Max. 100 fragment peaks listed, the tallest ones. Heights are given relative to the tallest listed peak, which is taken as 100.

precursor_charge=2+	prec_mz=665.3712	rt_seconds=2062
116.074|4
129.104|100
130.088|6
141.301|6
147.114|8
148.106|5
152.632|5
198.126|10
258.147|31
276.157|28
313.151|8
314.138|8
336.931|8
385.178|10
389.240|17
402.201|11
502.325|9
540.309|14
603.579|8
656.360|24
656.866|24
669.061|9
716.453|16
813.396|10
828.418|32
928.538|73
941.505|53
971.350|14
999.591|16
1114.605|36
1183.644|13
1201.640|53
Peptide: KSDAPDTLLLEK [high, 99%]
PTMs: none; Theoretical neutral mass: 1328.7187 Da; Precursor mass error: +6.8 ppm; Protein: Geranylgeranyl transferase type-2 subunit beta (RABGGTB, P53611); Protein's organism: Homo sapiens; Measured neutral mass: 1328.728 Da
Assigned peaks: y1-H2O+ at 129.104, y1-NH3+ at 130.088, y1+ at 147.114, b2-H2O+ at 198.126, y2-H2O+ at 258.147, y2+ at 276.157, b3-H2O+ at 313.151, b3-NH3+ at 314.138, b4-NH3+ at 385.178, y3+ at 389.240, b4+ at 402.201, y4+ at 502.325, int(PDTLL) at 540.309, p-H2O++ at 656.360, p-NH3++ at 656.866, y6+ at 716.453, b8+ at 828.418, y8+ at 928.538, b9+ at 941.505, y9+ at 999.591, y10+ at 1114.605, b11+ at 1183.644, y11+ at 1201.640

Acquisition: The sample derives from Homo sapiens. Ion dissociation was performed by HCD.